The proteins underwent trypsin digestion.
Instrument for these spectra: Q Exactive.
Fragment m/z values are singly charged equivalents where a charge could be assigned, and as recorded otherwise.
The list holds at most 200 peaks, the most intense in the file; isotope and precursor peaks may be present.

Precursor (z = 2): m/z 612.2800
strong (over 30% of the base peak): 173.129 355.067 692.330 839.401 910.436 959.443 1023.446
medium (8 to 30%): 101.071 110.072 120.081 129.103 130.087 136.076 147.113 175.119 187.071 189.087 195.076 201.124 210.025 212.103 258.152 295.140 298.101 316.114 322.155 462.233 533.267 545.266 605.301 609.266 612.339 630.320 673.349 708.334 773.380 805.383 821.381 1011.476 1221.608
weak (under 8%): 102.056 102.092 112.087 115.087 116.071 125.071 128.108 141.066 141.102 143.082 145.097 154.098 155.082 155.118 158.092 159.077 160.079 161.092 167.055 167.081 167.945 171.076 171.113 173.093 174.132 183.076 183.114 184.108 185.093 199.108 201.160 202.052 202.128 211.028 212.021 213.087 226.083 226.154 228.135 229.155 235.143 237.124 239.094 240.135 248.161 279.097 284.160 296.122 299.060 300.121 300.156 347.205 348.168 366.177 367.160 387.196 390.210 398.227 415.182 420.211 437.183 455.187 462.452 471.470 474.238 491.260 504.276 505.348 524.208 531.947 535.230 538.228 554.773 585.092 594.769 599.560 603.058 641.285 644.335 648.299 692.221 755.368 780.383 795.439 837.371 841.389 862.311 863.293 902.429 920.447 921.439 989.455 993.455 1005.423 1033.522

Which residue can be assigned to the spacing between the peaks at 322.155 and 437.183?
Observed difference: 115.028. Matching residue: aspartate (D). Residue mass: 115.027.

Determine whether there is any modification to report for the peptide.
Yes, the peptide is modified: oxidation on M10.

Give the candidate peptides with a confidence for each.
1. TVGEEVATDM(ox)R (confident)

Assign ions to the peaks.
y1: 175.119
y2: 322.155
y3: 437.183
y4: 538.228
y5: 609.266
y6: 708.334
y7: 837.371
y9: 1023.446
b2: 201.124
y1-NH3: 158.092
y5-CH4SO: 545.266
y6-CH4SO: 644.335
y7-CH4SO: 773.380
y9-CH4SO: 959.443
y9-H2O: 1005.423
b2-H2O: 183.114
b3-H2O: 240.135
a2: 173.129
int(GEE-H2O): 298.101
int(EVA): 300.156
int(GEE): 316.114
int(VGEE): 415.182
immonium E: 102.056
immonium R-NH3: 112.087
a2 M+1: 174.132
b2 M+1: 202.128

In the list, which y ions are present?
y1, y2, y3, y4, y5, y6, y7 and y9.

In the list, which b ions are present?
b2.

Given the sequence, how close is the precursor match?
Against the calculated m/z of 612.2823, the error is -3.7 ppm.

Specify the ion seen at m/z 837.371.
m/z 837.371 corresponds to y7, i.e. the last 7 residues (EVATDMR), charge 1+.